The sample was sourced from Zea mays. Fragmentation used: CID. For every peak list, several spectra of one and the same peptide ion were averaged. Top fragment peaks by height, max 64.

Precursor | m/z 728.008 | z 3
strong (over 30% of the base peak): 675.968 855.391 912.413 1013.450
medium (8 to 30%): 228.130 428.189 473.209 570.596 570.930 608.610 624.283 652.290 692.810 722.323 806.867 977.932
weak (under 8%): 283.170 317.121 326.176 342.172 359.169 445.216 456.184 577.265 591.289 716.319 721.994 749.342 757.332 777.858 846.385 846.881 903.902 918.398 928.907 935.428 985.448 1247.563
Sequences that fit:
1. GVAMNPVEHPHGGGNHQHIGH, high
Mods: none | Chemical formula: C92H136N34O27S | Calculated monoisotopic mass: 2181.0035 Da | Order not fixed by the main ion series: G1-V2, P10-H11, G12-H16, Q17-H18, G20-H21
Assigned peaks:
mz,ion
228.130,b3
317.121,internal AMN
326.176,y3
359.169,b4
445.216,a5
456.184,b5-NH3
473.209,b5
591.289,y5
624.283,y12²⁺
652.290,y18³⁺
675.968,y19³⁺
692.810,y13²⁺
721.994,prec-H2O³⁺
722.323,prec-NH3³⁺
757.332,y14²⁺
806.867,y15²⁺
846.385,y16-H2O²⁺
846.881,y16-NH3²⁺
855.391,y16²⁺
903.902,y17-NH3²⁺
912.413,y17²⁺
918.398,b9-NH3
928.907,b18²⁺
935.428,b9
977.932,y18²⁺
985.448,b19²⁺
1013.450,y10
1247.563,y12